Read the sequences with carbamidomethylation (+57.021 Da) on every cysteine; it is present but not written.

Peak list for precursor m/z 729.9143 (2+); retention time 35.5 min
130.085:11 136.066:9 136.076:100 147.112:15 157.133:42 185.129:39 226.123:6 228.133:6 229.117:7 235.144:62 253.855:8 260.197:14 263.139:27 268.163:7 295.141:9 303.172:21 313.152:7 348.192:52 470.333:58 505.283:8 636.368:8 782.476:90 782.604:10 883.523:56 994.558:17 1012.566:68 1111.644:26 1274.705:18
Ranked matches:
  AIYVETPTNPLLK (confidence 99%)
Modifications: none
Formula: C68H111N15O20
Error: +0.7 ppm
Cleavages seen: 8 of 12
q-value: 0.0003
Order not shown by the fragments: A1-I2, P7-N9, P10-L11
Fragment matches: 136.076 is imm. Y; 782.476 is y(7); 1012.566 is y(9); 235.144 is internal YV-CO; 470.333 is y(4); 883.523 is y(8); 348.192 is b(3); 157.133 is a(2); 185.129 is b(2); 263.139 is internal YV; 1111.644 is y(10); 1274.705 is y(11); 994.558 is y(9)-H2O; 147.112 is y(1); 260.197 is y(2); 130.085 is y(1)-NH3; 295.141 is internal PTN-H2O; 636.368 is internal PTNPLL; 313.152 is internal PTN; 229.117 is internal VE

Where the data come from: Proteins were digested with trypsin. Instrument and fragmentation method: Q Exactive HF, HCD.